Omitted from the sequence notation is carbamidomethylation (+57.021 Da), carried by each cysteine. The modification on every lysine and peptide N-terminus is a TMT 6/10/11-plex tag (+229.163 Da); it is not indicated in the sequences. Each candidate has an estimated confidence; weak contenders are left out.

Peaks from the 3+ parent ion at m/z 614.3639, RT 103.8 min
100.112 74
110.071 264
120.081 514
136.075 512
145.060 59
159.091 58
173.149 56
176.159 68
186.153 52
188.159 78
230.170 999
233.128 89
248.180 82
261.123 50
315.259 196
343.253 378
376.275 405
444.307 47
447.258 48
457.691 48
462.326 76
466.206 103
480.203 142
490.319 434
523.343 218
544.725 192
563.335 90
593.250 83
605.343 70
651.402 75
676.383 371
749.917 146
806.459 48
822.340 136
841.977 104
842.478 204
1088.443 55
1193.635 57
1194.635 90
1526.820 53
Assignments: [(376.275, "y1 +K"), (605.343, "y3 +DN"), (563.335, "y5++ +YK"), (749.917, "y8++ +FPE"), (343.253, "b1 +L"), (490.319, "b2 +F"), (676.383, "b7++"), (315.259, "a1"), (462.326, "a2"), (120.081, "F immonium"), (136.075, "Y immonium"), (230.170, "whole tag")]
Putative peptide: LFPEYKDNK
Match confidence: confident, 99%
PTMs: only the fixed ones
Molecular formula: C78[13C]12H140N15[15N]3O22
Mass error: -0.2 ppm
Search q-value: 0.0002
Protein: Lysosomal protective protein (Ctsa, P16675)
Protein's organism: Mus musculus
Neutral mass: 1840.070 Da
Stretches of unproven order: P3-E4, Y5-K6

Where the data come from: Organism: Mus musculus. Digestion protease: trypsin. Tandem mass spectra were obtained on Q Exactive by means of HCD fragmentation.